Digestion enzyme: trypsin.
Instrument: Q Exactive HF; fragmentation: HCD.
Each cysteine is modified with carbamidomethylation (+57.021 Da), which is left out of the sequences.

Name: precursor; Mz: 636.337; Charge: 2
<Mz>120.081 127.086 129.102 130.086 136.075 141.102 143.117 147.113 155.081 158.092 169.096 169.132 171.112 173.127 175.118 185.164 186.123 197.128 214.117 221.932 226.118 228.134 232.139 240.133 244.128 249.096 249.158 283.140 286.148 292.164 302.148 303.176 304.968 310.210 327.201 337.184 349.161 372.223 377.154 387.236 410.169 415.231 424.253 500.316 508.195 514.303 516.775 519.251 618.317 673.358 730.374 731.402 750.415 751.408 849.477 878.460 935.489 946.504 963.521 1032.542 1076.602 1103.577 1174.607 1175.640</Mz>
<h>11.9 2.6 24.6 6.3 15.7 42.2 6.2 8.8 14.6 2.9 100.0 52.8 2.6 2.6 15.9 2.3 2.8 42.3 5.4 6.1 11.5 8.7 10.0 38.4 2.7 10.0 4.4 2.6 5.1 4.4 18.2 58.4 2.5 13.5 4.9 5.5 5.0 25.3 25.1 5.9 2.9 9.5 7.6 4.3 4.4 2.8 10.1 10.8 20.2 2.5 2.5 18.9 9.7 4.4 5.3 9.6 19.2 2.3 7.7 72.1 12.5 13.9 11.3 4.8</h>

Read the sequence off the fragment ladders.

With a charge of 2+, the precursor at m/z 636.337 amounts to 1270.659 Da as a neutral molecule.

y series, reading in from the C-terminus, initial value water plus a proton (19.018):
y1 175.118: +156.100 = R
y2 303.176: +128.058 = Q
y4 519.251: +216.075 = possibly D + T, or E + S
y5 618.317: +99.066 = V
y6 731.402: +113.085 = L/I
y8 935.489: +204.087 = possibly F + G
y9 1032.542: +97.053 = P
y10 1103.577: +71.035 = A
y11 1174.607: +71.030 = A
From the last y ion to the intact peptide (MH+): 97.06 = P

b series, reading in from the N-terminus, initial value a proton (1.007):
b2 169.096: +168.089 = possibly A + P
b3 240.133: +71.037 = A
b4 337.184: +97.051 = P

Partial sequence: PAAP[204.087]LV[216.075]QR. L stands for leucine or isoleucine, which have the same mass.

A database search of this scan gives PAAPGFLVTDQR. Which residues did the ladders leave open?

204.087: GF, 204.090 by calculation
216.075: TD, 216.075 by calculation
Whole peptide: calculated 1270.667 Da, measured 1270.659.

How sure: 99%
Peak annotations: 120.081 (F immonium), 127.086 (int PG-CO), 141.102 (a2), 155.081 (int PG), 158.092 (y1-NH3), 169.096 (b2), 175.118 (y1), 226.118 (int APG), 240.133 (b3), 286.148 (y2-NH3), 302.148 (int PGF), 303.176 (y2), 337.184 (b4), 415.231 (int PGFL), 514.303 (int PGFLV), 516.775 (y9++), 519.251 (y4), 618.317 (y5), 731.402 (y6), 935.489 (y8), 1032.542 (y9), 1103.577 (y10), 1174.607 (y11)